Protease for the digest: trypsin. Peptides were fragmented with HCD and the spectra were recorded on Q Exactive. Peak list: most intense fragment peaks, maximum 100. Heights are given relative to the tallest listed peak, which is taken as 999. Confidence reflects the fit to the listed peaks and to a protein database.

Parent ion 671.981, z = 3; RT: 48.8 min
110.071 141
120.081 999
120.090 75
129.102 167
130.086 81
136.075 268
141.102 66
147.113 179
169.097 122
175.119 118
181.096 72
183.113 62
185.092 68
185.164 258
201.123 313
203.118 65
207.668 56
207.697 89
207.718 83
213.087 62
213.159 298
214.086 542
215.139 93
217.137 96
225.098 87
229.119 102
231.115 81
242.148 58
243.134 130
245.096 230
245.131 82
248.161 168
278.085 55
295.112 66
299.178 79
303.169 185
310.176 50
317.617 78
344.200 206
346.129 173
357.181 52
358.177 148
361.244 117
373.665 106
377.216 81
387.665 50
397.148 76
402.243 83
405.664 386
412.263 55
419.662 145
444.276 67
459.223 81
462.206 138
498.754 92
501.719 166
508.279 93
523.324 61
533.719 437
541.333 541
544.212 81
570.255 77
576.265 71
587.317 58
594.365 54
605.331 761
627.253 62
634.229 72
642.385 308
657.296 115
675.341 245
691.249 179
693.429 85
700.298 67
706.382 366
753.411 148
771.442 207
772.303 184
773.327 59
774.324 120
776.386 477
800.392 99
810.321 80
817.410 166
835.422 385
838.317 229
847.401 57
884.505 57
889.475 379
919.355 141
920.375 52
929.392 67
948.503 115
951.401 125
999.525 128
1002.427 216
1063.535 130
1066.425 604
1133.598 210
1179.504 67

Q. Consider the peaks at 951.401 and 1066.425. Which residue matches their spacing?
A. That is a gap of 115.024, so it matches aspartate (D) (residue mass 115.027).

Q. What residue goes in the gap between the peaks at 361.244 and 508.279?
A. It works out to 147.035, which fits methionine (M) with oxidation (residue mass 147.035).

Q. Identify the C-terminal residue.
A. K = lysine.

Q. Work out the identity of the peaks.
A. {"immonium H": 110.071, "immonium F": 120.081, "y1-H2O": 129.102, "y1-NH3": 130.086, "y1": 147.113, "y2": 248.161, "b2": 295.112, "y5++": 303.169, "b5++": 317.617, "b6++": 346.129, "internal-PM[Oxidation]L": 358.177, "y3": 361.244, "internal-DSHG": 397.148, "b7++": 419.662, "internal-TPM[Oxidation]L": 459.223, "y4": 508.279, "b9++": 533.719, "y5-CH4SO": 541.333, "y5-H2O": 587.317, "y5": 605.331, "b6-CH4SO": 627.253, "b5": 634.229, "y6-CH4SO": 642.385, "b6": 691.249, "y6": 706.382, "b7-CH4SO": 774.324, "a7": 810.321, "y7-H2O": 817.410, "y7": 835.422, "b7": 838.317, "y8-CH4SO": 884.505, "y8": 948.503, "b8": 951.401, "b9-CH4SO": 1002.427, "y9": 1063.535, "b9": 1066.425, "b10": 1179.504}

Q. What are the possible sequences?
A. FM[Oxidation]DSHGFLDIETPM[Oxidation]LTK
Match probability: 0.99
Competing matches: none

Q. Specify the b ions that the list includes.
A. b2, b5, b6, b7, b8, b9 and b10.

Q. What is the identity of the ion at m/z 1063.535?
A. At m/z 1063.535 the ion is y9, which denotes the last 9 residues (DIETPMLTK), charge 1+.